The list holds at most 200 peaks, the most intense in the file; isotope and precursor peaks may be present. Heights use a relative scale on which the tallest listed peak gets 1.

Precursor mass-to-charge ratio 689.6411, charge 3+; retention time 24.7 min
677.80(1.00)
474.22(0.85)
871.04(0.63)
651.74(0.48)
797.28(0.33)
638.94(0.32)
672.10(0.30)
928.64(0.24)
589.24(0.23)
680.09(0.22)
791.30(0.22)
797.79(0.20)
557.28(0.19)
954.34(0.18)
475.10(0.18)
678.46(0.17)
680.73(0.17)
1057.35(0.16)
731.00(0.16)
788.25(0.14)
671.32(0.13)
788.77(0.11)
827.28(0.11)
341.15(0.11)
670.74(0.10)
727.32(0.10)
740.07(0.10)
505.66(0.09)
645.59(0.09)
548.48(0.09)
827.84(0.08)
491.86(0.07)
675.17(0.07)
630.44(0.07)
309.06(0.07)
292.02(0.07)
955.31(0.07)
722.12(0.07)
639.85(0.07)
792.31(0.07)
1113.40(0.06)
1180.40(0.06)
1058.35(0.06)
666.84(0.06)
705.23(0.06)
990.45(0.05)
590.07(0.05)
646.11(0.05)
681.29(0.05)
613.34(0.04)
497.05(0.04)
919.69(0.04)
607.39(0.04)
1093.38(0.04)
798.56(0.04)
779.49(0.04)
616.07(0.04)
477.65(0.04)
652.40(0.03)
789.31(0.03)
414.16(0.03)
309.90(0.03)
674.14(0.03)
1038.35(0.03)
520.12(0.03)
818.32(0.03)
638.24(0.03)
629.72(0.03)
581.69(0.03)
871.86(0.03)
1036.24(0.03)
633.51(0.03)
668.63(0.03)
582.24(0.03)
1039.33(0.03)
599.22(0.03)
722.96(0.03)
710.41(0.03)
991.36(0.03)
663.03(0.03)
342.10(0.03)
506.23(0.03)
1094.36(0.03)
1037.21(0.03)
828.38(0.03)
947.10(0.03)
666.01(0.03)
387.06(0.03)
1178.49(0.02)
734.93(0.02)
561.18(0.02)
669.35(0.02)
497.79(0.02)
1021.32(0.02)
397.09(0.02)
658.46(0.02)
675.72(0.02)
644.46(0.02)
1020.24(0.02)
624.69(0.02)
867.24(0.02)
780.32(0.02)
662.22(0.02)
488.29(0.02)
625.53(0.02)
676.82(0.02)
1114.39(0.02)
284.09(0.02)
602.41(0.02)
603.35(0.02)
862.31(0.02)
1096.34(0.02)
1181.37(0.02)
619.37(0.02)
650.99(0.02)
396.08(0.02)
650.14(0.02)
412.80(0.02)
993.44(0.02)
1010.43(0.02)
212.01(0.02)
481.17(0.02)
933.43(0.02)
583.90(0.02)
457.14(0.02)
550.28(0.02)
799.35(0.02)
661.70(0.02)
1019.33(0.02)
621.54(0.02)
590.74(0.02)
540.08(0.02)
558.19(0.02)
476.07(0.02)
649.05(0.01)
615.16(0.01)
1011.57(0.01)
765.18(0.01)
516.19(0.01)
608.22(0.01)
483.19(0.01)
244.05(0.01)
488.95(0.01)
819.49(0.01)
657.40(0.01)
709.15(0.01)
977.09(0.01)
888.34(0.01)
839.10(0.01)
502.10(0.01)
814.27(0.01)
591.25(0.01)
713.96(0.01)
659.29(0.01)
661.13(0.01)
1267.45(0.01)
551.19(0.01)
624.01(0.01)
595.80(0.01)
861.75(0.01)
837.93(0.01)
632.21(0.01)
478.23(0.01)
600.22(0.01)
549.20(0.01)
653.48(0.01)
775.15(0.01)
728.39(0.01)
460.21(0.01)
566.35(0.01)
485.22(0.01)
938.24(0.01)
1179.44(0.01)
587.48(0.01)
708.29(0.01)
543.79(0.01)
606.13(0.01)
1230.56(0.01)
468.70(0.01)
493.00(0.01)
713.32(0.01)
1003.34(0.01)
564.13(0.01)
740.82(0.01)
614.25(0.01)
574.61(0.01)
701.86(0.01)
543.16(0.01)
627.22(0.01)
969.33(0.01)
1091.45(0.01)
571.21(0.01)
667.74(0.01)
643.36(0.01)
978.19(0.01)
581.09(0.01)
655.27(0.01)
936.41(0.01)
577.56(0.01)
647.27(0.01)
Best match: NPDSGKQPWCYTTDPCVR - 99%
Formula: C88H131N25O29S2
Precursor error: +1.4 ppm
Cleavages seen: 11 of 17
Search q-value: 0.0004
Taxon: Homo sapiens
Neutral mass: 2065.901 Da
Annotated peaks:
m/z 309.06: b3-18
m/z 397.09: b4-17
m/z 414.16: b4
m/z 474.22: y4
m/z 475.10: y4+i
m/z 505.66: b9^2
m/z 557.28: b10^2
m/z 582.24: b6-17
m/z 589.24: y5
m/z 590.07: y5+i
m/z 599.22: b6
m/z 600.22: b6+i
m/z 638.94: b11^2
m/z 651.74: y17^3
m/z 670.74: y11^2
m/z 680.73: b12-17^2 or b12-18^2
m/z 727.32: b7
m/z 728.39: b7+i
m/z 731.00: b13-18^2
m/z 740.07: b13^2
m/z 788.25: b14-18^2
m/z 791.30: y7
m/z 792.31: y7+i
m/z 797.28: b14^2
m/z 827.28: y14^2
m/z 871.04: y15^2
m/z 928.64: y16^2
m/z 954.34: y8
m/z 955.31: y8+i
m/z 1057.35: y9
m/z 1058.35: y9+i
m/z 1113.40: b10
m/z 1114.39: b10+i

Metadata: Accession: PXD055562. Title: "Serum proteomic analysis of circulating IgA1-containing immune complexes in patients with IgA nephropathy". Sample from Homo sapiens. Proteolytic enzyme: trypsin. Acquisition instrument: LTQ Orbitrap Velos. Low-resolution MS/MS; allow 0.5 m/z on fragment masses.